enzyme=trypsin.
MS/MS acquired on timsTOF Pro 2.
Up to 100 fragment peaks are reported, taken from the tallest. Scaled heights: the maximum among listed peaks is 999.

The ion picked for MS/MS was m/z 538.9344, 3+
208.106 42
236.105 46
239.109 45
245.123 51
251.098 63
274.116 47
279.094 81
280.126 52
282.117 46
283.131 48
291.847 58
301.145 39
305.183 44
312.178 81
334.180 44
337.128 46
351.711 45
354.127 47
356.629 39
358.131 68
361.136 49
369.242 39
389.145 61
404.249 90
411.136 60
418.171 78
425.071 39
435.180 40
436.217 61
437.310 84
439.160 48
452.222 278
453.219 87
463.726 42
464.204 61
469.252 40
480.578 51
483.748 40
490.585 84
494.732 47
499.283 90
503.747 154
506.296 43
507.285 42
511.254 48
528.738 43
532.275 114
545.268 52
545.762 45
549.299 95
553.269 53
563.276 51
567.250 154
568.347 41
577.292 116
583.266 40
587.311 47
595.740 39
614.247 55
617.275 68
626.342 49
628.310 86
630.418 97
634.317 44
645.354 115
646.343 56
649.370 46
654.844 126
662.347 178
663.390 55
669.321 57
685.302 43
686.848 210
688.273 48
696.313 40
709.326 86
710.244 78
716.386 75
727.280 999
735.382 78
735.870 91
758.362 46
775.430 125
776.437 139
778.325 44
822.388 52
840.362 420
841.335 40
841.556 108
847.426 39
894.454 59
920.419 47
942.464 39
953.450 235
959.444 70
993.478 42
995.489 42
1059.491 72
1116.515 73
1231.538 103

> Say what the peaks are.
LC(cam)D internal 389.15
y(3) 452.22
b(5) 499.28
y(4) 567.25
b(6) 662.35
y(5) 727.28
y(12)(2+) 758.36
b(7) 775.43
y(6) 840.36
y(7) 953.45
y(8) 1116.52
y(9) 1231.54

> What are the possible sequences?
  VVGKDYLLC(cam)DYNR: 0.99